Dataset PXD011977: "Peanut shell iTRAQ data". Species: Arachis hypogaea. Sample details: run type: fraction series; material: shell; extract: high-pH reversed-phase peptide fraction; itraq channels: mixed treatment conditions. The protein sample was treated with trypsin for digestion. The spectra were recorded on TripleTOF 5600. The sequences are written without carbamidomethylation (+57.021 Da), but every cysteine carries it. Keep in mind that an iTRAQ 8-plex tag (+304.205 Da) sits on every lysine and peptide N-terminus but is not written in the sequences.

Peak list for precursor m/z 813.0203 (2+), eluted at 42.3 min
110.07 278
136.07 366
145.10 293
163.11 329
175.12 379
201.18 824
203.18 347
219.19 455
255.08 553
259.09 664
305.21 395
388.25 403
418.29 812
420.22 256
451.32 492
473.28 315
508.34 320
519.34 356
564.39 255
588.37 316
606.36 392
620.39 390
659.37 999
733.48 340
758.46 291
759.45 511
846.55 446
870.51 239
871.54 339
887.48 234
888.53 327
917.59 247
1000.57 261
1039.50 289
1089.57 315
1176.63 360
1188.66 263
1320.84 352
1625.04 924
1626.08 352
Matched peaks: 451.32 (y1), 508.34 (y2), 620.39 (b3), 733.48 (b4), 846.55 (b5), 917.59 (b6), 1625.04 (precursor)
Ranking:
1. TTLLLALSGK (confidence 85%)
2. none of these (confidence 15%)
Mods: only the fixed ones
Monoisotopic mass: 1624.0385 Da
Matched intensity: 19%
Bonds covered: 6 of 9
Neutral mass: 1624.026 Da
Order taken from the database: T1-L3, L7-S8